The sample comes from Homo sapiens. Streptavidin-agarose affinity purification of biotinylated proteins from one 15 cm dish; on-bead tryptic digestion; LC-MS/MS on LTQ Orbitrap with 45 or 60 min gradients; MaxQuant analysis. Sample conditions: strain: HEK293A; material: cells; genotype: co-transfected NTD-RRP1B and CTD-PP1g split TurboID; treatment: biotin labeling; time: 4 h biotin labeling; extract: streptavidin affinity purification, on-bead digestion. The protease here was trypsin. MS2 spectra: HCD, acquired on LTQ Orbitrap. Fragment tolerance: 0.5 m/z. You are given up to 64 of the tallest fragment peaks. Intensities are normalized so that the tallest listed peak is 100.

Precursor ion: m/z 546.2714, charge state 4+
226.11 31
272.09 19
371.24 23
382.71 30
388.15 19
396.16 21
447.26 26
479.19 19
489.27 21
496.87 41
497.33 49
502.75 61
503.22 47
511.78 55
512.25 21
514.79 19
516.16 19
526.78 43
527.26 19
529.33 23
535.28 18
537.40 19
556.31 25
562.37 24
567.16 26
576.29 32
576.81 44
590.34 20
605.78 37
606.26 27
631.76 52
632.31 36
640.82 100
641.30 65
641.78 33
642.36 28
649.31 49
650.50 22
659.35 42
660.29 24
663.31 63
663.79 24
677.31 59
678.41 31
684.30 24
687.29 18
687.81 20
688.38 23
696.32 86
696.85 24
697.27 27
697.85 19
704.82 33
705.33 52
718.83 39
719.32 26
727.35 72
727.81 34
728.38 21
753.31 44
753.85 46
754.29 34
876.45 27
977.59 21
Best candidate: RKAFSSPQEEEEAGFTGRR
Reliability: 99%
Modifications: none
Elemental formula: C92H144N30O32
Monoisotopic mass: 2181.0563 Da
Precursor mass error: +0.1 ppm
Backbone bonds with an ion: 10 of 18
Source protein: Elongin-A (ELOA, Q14241)
Protein's organism: Homo sapiens
Precursor neutral mass: 2181.056 Da
Order not shown by the fragments: R1-F4, E12-F15, G17-R19
Peak annotations: 388.15 y3, 489.27 y4, 447.26 y8++, 511.78 y9++, 576.29 y10++, 640.82 y11++, 704.82 y12++, 753.85 y13++, 503.22 b4, 590.34 b5, 677.31 b6, 371.24 y3-NH3, 876.45 y8-NH3, 562.37 a5, 678.41 b6 isotope